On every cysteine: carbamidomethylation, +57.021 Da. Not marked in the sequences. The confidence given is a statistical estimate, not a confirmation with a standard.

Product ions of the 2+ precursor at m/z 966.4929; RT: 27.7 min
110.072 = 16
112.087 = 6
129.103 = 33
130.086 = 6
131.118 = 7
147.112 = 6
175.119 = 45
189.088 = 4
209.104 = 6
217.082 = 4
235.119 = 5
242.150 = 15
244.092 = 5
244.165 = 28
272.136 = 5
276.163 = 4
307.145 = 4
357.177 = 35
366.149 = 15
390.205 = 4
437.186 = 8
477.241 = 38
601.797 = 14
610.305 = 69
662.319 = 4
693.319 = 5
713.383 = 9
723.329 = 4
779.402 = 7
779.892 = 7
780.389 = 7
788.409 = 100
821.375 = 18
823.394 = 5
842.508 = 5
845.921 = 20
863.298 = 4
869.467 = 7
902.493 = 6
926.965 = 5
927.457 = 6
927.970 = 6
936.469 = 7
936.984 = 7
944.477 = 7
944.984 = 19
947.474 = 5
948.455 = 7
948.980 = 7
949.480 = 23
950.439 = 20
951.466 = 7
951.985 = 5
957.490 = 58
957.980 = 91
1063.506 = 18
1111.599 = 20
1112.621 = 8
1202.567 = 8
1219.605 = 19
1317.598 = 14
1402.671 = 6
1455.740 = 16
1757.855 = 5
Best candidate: LQDLKDRLEQSESTNR 0.99
Elemental formula: C78H134N26O31 | Theoretical neutral mass: 1930.9708 Da | Backbone bonds with an ion: 9 of 15 | Source protein: Outer dense fiber protein 2 (ODF2, Q5BJF6) | Species: Homo sapiens | Residues whose order the peaks leave open: L1-Q2, L4-D6, L8-E9, S11-E12, T14-N15
Interpreted peaks: 112.09: imm R-NH3, 175.12: y1, 189.09: int(ST), 217.08: int(SE), 242.15: b2, 244.09: int(QD), 272.14: y2-NH3, 357.18: b3, 390.21: y3, 477.24: y4, 601.80: y10-NH3²⁺, 610.31: y10²⁺, 693.32: y6, 713.38: b6, 779.40: y13-H2O²⁺, 779.89: y13-NH3²⁺, 780.39: y13-NH3²⁺+i, 788.41: y13²⁺, 821.38: y7, 845.92: y14²⁺, 957.49: prec-H2O²⁺, 957.98: prec-NH3²⁺, 1063.51: y9, 1111.60: b9, 1202.57: y10-NH3, 1219.61: y10, 1317.60: y11-NH3, 1455.74: b12, 1757.86: b15

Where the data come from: Taxonomy: Homo sapiens. Sample details: material: purified centrosomes; extract: centrosome fraction; method: nanoLC-MS/MS, Q Exactive. For digestion, trypsin was used. Precursors were fragmented using HCD.